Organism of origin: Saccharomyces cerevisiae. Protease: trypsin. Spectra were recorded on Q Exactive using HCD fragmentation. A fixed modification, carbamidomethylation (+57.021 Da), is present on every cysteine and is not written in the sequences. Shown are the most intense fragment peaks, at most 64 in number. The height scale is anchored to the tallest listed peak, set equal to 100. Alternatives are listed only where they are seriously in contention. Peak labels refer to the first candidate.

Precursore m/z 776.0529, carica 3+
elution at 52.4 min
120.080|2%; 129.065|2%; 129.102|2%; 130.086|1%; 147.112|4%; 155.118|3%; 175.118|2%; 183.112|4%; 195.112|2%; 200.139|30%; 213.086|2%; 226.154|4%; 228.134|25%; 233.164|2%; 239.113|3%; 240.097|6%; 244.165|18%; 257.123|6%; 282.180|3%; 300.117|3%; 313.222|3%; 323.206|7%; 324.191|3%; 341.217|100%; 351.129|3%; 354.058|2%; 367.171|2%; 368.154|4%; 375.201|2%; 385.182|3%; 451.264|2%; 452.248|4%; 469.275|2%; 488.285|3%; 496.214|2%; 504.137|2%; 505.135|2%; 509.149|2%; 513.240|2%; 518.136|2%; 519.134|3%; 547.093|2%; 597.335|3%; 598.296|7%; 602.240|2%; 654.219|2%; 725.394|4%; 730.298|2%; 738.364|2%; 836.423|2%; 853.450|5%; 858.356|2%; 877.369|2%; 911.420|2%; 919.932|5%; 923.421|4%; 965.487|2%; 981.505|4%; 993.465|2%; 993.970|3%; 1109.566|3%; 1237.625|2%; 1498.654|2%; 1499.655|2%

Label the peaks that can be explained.
ion	m/z
y1	147.112
y2	244.165
y4	469.275
y5	597.335
y6	725.394
y7	853.450
y8	981.505
y9	1109.566
y10	1237.625
y16^2	919.932
y17^2	993.465
b2	228.134
b3	341.217
b4	488.285
y1-H2O	129.102
y1-NH3	130.086
y2-H2O	226.154
y4-H2O	451.264
y4-NH3	452.248
y7-NH3	836.423
y16-NH3^2	911.420
b3-H2O	323.206
b3-NH3	324.191
a2	200.139
a3	313.222
internal PP	195.112
internal PD	213.086
internal QQ	257.123
internal PDS	300.117
internal QQQ	385.182
internal QQQQ	513.240
internal PDSSSQ	602.240
imm(F)	120.080
y17^2+i	993.970

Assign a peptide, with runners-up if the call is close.
NLIFPDSSSQQQQQQQQPPK
Conf.: almost certain, 99%

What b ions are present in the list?
b2, b3 and b4.